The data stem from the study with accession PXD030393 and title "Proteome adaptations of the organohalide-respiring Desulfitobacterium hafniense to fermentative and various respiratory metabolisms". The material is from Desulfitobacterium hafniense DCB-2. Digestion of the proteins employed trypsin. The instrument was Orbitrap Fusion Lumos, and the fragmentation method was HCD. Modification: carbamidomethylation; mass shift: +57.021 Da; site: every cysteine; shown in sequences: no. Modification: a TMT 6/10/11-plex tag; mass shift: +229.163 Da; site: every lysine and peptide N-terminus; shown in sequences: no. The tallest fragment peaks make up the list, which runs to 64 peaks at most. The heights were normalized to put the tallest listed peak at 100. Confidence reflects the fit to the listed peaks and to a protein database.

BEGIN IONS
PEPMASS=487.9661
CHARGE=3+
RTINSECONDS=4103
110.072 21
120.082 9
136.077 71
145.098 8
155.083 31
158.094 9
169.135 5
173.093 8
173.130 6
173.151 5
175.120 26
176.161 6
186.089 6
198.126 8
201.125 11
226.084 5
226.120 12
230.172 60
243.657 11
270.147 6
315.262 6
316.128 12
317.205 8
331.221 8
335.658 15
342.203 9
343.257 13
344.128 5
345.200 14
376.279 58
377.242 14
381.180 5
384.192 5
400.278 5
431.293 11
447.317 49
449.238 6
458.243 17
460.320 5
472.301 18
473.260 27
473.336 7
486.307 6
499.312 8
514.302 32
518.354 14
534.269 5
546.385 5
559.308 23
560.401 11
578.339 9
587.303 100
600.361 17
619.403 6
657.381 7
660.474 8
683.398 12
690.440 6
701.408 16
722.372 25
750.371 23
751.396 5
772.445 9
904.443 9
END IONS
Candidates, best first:
1. LEQTAATAAK (prob. 99%)
PTMs: only the fixed ones | Molecular formula: C58[13C]8H114N14[15N]2O20 | Intensity explained: 28% | Backbone bonds with an ion: 9 of 9 | From protein: 60 kDa chaperonin (Dhaf_0716, B8FVZ4) | Neutral mass: 1460.876 Da | Order not shown by the fragments: none
Assignments:
ion	m/z
y1 +K	376.279
y2 +A	447.317
y3 +A	518.354
y4 +T	619.403
y5 +A	690.440
b1 +L	343.257
b2 +E	472.301
b3 +Q	600.361
b4 +T	701.408
b5 +A	772.445
b4-H2O	683.398
a1	315.262
intact tag	230.172